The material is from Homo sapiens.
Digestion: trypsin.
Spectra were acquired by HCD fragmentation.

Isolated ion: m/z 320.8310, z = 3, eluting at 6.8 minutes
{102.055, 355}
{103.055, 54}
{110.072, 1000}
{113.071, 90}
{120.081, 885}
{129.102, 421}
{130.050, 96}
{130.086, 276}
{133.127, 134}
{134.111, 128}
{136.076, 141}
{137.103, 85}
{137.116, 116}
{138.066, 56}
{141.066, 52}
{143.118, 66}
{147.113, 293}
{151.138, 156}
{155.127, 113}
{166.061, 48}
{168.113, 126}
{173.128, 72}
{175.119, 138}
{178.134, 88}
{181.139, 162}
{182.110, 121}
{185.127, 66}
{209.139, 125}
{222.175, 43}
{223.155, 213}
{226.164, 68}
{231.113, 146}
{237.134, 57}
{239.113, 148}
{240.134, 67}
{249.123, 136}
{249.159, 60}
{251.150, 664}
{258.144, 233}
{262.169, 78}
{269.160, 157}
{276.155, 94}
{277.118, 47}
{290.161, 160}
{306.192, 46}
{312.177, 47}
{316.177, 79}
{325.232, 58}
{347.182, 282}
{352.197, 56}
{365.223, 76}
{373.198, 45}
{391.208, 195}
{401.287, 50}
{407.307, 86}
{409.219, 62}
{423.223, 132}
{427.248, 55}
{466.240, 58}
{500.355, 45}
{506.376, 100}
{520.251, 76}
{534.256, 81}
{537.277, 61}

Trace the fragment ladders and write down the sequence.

Precursor m/z = 320.8310, charge = 3+, neutral mass = 959.471 Da.

y ladder as read from the C-terminus, with water plus a proton (19.018) as the base:
y1 147.113: +128.095 = K
y2 276.155: +129.042 = E
y3 423.223: +147.068 = F
Interval from the last y ion to the full peptide (MH+): 537.26 = residues not identified by this step

From the N-terminus, the b series, with one proton (1.007) as its origin:
b2 251.150: +250.143 = possibly H + L/I (order not shown)
b3 352.197: +101.047 = T
b4 409.219: +57.022 = G

From b 409.219, y 423.223 and the neutral mass: 129.04 = E

Reading, N- to C-terminus: [gap 250.143]TGEFEK (unresolved stretches are given as masses).

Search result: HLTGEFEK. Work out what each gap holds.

The gap of 250.143 is HL, calculated 250.143.
Whole peptide: calculated 959.471 Da, measured 959.471.

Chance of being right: 0.99
Ions assigned:
110.07: imm H
120.08: imm F
251.15: b2
129.10: y1-H2O
102.06: imm E
147.11: y1
130.09: y1-NH3
258.14: y2-H2O
223.16: a2
391.21: b4-H2O
249.12: internal EF-CO
423.22: y3
276.16: y2
534.26: y4-H2O
520.25: b5-H2O
409.22: b4
352.20: b3
277.12: internal EF